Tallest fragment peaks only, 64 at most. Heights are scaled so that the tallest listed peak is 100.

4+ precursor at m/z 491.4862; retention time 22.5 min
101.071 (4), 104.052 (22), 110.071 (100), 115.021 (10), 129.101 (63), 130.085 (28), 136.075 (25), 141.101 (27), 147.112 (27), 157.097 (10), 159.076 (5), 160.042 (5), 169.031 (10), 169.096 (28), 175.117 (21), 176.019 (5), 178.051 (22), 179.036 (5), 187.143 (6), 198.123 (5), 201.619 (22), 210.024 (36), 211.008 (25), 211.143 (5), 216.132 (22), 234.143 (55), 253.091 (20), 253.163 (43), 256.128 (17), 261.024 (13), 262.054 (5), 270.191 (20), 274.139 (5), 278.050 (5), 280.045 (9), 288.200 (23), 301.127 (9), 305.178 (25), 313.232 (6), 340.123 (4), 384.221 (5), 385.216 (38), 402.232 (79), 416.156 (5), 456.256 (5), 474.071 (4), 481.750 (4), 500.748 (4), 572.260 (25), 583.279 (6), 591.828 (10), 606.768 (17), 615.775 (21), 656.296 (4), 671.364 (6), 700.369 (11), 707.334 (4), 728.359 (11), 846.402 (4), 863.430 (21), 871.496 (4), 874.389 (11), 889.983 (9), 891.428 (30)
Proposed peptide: LRN[+0.9840]ANSAYHDSVTMPASK
Match confidence: 95%
Elemental formula: C82H131N25O29S
Monoisotopic mass: 1961.9265 Da
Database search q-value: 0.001
Protein: Small ribosomal subunit protein uS8 (rpsH, P49399)
Position in protein: 14-31
Species: Streptomyces coelicolor
Order not shown by the fragments: L1-R2, N5-A7, H9-D10, V12-M14
Peaks accounted for: 104.052 = imm M | 110.071 = imm H | 129.101 = y1-H2O | 130.085 = y1-NH3 | 136.075 = imm Y | 141.101 = int(PA-CO) | 147.112 = y1 | 159.076 = int(SA) | 169.096 = int(PA) | 201.619 = y4++ | 216.132 = y2-H2O | 234.143 = y2 | 253.091 = int(HD) | 253.163 = b2-NH3 | 256.128 = int(PAS) | 270.191 = b2 | 301.127 = int(YH) | 305.178 = y3 | 340.123 = int(HDS) | 384.221 = y4-H2O | 385.216 = b3 | 402.232 = y4 | 416.156 = int(YHD) | 456.256 = b4 | 572.260 = b10++ | 606.768 = b11-H2O++ | 615.775 = b11++ | 656.296 = b12-H2O++ | 700.369 = a7 | 728.359 = b7 | 863.430 = a8 | 874.389 = b8-NH3 | 891.428 = b8

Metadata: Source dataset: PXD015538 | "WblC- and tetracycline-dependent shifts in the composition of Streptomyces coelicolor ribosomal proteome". The sample under study is from Streptomyces coelicolor A3(2). YEME cultures treated with 0.25 µg/ml tetracycline for 2 h; 70S ribosomes purified by sucrose gradient, urea denatured, reduced, alkylated, trypsin digested, C18 cleaned; nanoLC C18 100 min gradient, Q Exactive HCD, label-free quantification in MaxQuant. The peptides result from digestion with trypsin. Setup: Q Exactive, HCD.